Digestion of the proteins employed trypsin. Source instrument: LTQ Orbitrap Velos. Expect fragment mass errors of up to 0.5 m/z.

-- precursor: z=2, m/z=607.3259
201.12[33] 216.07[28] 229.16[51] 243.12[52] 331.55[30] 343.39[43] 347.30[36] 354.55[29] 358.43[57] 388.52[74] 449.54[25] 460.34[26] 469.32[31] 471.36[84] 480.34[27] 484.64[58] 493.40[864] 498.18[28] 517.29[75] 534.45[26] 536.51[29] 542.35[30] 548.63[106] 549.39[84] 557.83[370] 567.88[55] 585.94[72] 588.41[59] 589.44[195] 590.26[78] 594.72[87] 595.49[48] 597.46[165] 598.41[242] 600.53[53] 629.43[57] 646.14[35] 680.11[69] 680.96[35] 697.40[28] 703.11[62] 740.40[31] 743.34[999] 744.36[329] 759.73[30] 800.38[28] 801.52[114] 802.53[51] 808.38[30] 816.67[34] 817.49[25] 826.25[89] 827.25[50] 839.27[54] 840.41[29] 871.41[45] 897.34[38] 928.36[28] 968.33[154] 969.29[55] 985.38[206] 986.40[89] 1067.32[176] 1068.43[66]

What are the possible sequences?
VEGGKPEEAAVK (confidence 99%)

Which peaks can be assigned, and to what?
743.34,y7
493.40,y10++
557.83,y11++
744.36,y7 M+1
598.41,precursor-H2O++
985.38,y10
1067.32,b11
968.33,b10
548.63,y11-H2O++
826.25,b8
986.40,y10 M+1
471.36,b5
517.29,y5
1068.43,b11 M+1
969.29,b10 M+1
827.25,b8 M+1
871.41,y8
897.34,b9
646.14,y6
201.12,a2
808.38,b8-H2O
697.40,b7
928.36,y9

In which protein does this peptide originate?
Uncharacterized protein (BEMITA_LOCUS11029, A0A9P0AKB9), residues 9 to 20.

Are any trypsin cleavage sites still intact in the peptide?
None.

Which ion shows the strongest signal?
The peak at m/z 743.34 is y7: the last 7 residues (PEEAAVK), charge 1+.

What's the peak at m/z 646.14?
The ion at m/z 646.14 is y6, corresponding to the last 6 residues (EEAAVK), charge 1+.